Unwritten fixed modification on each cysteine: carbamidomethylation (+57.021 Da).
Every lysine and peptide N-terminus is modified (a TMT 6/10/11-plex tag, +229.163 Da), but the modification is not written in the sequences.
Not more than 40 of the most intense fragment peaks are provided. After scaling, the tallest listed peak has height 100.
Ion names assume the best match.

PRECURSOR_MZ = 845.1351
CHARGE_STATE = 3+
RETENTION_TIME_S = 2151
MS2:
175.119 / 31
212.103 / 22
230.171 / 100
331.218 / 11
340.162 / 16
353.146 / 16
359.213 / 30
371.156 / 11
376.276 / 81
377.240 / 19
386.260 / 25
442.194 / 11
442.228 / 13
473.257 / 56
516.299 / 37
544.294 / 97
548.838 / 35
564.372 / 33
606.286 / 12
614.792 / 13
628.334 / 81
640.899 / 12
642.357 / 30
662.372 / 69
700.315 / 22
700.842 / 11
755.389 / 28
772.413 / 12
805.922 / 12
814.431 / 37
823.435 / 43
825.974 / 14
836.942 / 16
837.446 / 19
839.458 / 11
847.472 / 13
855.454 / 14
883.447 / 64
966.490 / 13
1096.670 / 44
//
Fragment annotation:
m/z 175.119: y1
m/z 212.103: internal-PN
m/z 230.171: whole tag
m/z 331.218: a1
m/z 340.162: internal-PNQ
m/z 359.213: b1
m/z 371.156: internal-PGSE
m/z 442.194: internal-PGSEA
m/z 473.257: b2
m/z 516.299: a3
m/z 544.294: b3
m/z 548.838: y8++
m/z 640.899: y10++
m/z 642.357: y6
m/z 755.389: b5
m/z 825.974: y14++
m/z 839.458: parent-NH3+++
m/z 855.454: a6
m/z 883.447: b6
m/z 1096.670: y8
Call: ENAPNQPGSEALPKPLAGER
How sure: 90%
PTMs: only the fixed ones; Formula: C104[13C]8H183N29[15N]2O35; Calculated mass: 2532.3702 Da; Bonds covered: 9 of 19; From protein: Zinc fingers and homeoboxes protein 3 (Zhx3, Q8C0Q2); Position in protein: 200-219; Protein's organism: Mus musculus; Residues whose order the peaks leave open: P4-N5, P7-E10, A11-L12, P13-K14, P15-E19

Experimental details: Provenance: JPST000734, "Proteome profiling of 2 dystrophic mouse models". Sample species: Mus musculus. Sample conditions: strain: C57BL/6 background; material: tibialis anterior muscle; health: mixed: healthy and Duchenne muscular dystrophy models; time: 16 weeks of age; multiplexed genotypes: wild type, mdx, mdx52 (3 mice each); fraction: IEF fraction 64. The digesting enzyme was trypsin. For these measurements the instrument was Q Exactive and fragmentation was done by HCD.